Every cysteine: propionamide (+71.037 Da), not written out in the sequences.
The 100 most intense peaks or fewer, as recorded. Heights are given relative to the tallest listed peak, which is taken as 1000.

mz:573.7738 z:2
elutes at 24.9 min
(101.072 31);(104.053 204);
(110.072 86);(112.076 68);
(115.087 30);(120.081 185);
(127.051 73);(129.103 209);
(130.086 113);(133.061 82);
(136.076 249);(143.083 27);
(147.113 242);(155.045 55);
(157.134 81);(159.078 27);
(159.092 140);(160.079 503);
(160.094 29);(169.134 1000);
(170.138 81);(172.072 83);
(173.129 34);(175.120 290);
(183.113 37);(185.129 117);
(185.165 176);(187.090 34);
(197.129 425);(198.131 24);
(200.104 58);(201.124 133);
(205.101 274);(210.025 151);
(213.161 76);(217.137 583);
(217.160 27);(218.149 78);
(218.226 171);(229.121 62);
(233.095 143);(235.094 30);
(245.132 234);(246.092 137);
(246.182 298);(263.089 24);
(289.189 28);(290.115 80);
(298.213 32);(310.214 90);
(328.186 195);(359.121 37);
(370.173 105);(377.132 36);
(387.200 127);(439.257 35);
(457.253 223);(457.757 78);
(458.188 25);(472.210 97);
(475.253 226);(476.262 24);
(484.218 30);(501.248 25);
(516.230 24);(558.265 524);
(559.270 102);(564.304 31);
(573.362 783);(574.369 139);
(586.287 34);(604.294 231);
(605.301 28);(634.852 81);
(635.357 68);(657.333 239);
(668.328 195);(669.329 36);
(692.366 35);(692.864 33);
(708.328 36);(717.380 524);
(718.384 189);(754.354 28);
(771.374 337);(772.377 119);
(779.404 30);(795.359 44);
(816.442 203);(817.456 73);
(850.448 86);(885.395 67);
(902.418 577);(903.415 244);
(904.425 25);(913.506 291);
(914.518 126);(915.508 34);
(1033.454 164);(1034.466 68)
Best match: IMMNVGNPDR (99%)
PTMs: none
Formula: C46H79N15O15S2
Cleavages seen: 8 of 9
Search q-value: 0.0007
Precursor neutral mass: 1145.533 Da
Stretches of unproven order: P8-D9
Peak labels:
m/z 104.05: immonium M
m/z 175.12: y1
m/z 217.14: a2
m/z 245.13: b2
m/z 370.17: y3-NH3
m/z 377.13: MMN internal
m/z 387.20: y3
m/z 472.21: b4-H2O
m/z 484.22: y4-NH3
m/z 501.25: y4
m/z 558.27: y5
m/z 559.27: y5 iso1
m/z 657.33: y6
m/z 754.35: y7-NH3
m/z 771.37: y7
m/z 772.38: y7 iso1
m/z 885.40: y8-NH3
m/z 902.42: y8
m/z 903.42: y8 iso1
m/z 904.43: y8 iso2
m/z 1033.45: y9
m/z 1034.47: y9 iso1

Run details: Proteins were cut into peptides with trypsin. Instrument | Q Exactive.